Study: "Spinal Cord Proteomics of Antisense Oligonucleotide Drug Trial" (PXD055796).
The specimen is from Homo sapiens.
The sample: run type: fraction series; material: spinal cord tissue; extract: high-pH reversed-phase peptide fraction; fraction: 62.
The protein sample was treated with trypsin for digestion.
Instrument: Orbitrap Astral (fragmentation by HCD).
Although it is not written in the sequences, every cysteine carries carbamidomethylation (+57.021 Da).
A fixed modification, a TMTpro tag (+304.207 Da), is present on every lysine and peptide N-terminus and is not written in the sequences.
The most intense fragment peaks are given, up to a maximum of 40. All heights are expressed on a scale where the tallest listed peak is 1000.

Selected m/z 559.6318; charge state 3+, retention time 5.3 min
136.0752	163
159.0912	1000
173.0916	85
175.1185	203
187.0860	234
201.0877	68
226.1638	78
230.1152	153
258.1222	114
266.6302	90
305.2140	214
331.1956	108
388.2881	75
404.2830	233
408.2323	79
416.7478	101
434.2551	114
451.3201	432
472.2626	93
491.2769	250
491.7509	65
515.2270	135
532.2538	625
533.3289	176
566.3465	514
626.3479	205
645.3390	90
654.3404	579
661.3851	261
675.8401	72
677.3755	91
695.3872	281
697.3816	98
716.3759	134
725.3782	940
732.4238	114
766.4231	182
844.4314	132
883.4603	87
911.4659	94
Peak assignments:
y1 +K 451.3201
y1 2+ 226.1638
y2 +D 566.3465
y3 +E 695.3872
y4 +A 766.4231
b1 +E 434.2551
b2 +G 491.2769
b3 +Y 654.3404
b4 +A 725.3782
b5 +W 911.4659
y3-H2O 677.3755
a3 626.3479
a4 697.3816
a5 883.4603
internal AE-CO 173.0916
internal AE 201.0877
internal AW 258.1222
imm. Y 136.0752
imm. W 159.0912
whole tag 305.2140
Suggested sequence: EGYAWAEDK (secure, 99%)
Modifications: only the fixed ones
Chemical formula: C64[13C]14H115N13[15N]4O23
Theoretical neutral mass: 1675.8703 Da
Bonds covered: 8 of 8
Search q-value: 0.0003
Protein: RNA-splicing ligase RtcB homolog (RTCB, Q9Y3I0)
Organism: Homo sapiens
Order not fixed by the main ion series: none
Likely interfering peptide: VEQATQAIPMER/3 at m/z 559.64, with y1 175.1185, y4 532.2538, y5 645.3390, b3 661.3851, y6 716.3759, b4 732.4238, y7 844.4314